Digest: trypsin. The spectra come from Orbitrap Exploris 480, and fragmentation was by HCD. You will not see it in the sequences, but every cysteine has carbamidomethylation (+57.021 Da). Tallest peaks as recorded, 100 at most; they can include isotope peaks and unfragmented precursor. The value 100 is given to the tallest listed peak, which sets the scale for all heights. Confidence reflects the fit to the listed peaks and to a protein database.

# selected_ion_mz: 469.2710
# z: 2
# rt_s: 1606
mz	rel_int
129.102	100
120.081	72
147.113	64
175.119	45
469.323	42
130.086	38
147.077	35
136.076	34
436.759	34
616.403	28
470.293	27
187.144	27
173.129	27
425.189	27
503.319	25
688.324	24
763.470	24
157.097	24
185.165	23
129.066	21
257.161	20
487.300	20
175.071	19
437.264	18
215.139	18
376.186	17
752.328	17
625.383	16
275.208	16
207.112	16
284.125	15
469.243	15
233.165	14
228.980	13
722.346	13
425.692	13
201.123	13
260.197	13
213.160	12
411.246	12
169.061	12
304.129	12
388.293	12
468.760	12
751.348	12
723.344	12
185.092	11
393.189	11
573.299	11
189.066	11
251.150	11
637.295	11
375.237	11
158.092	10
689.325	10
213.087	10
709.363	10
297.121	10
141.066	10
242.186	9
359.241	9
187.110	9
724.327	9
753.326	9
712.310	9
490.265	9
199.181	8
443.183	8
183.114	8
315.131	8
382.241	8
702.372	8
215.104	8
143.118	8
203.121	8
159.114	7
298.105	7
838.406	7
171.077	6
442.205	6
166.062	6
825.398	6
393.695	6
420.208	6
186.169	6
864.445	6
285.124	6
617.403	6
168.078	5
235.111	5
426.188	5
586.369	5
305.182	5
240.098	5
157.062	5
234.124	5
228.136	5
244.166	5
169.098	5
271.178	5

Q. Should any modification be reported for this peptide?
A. No, none.

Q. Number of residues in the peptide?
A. 8 residues.

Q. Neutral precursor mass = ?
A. 936.527 Da, i.e. (m/z − 1.00728) × 2.

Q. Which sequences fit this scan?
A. SSFIDLKK - almost certain

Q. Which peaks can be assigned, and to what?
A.
129.102  y1-H2O
120.081  imm F
147.113  y1
130.086  y1-NH3
147.077  a2
616.403  y5
503.319  y4
763.470  y6
175.071  b2
376.186  internal FID
275.208  y2
304.129  b3-H2O
388.293  y3
382.241  y6++
617.403  y5 M+1
157.062  b2-H2O

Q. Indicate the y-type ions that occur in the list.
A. y1, y2, y3, y4, y5 and y6.

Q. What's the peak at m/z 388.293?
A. It is y3 at m/z 388.293: the last 3 residues (LKK), charge 1+.